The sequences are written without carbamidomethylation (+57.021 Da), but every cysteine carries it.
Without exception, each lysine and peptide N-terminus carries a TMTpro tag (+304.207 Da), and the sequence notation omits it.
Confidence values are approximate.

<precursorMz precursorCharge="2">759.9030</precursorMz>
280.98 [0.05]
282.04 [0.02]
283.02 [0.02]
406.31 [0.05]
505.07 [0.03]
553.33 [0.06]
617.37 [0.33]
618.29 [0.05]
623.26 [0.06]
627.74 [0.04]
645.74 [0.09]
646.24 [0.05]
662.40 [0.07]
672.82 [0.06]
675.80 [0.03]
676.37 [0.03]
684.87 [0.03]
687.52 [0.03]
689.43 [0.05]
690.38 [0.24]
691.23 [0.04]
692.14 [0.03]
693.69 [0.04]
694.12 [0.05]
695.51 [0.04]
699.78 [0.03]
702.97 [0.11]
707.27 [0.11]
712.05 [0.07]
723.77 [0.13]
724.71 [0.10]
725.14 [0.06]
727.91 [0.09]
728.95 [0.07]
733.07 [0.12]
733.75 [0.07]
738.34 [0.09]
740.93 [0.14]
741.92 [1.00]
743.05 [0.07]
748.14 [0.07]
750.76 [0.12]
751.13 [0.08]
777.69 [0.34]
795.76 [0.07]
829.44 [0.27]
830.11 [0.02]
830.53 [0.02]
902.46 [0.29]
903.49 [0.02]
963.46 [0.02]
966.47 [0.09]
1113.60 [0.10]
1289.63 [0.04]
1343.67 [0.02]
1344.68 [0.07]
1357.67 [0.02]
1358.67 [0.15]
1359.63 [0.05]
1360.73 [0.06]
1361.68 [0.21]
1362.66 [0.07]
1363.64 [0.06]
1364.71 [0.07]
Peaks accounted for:
617.37 y7
902.46 b5
829.44 y9
690.38 b3
750.76 p-H2O^2+
1113.60 y11
966.47 y10
662.40 a3
1344.68 b11
553.33 b2
618.29 y7 13C
406.31 b1
691.23 b3 13C
903.49 b5 13C
Candidates:
  TFHPDSGGAAVR, probability 99%
Modifications: only the fixed ones; Molecular formula: C60[13C]7H104N18[15N]2O20; Error: +0.2 ppm; Share of listed intensity explained: 29%; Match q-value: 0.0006; From protein: phosphatidyl-myo-inositol dimannoside synthase (KY5_2117c, A0A291Q6L5); Protein positions: 180-191

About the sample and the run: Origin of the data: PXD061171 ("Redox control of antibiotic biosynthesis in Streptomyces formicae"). This one is from Streptomyces formicae. The sample: material: whole-cell biomass; medium: SFM agar; time: 5 days growth. Proteins were proteolysed with trypsin. Fragment spectra were generated by CID and measured on Orbitrap Eclipse. Fragments were measured at unit resolution, so match them within 0.5 m/z.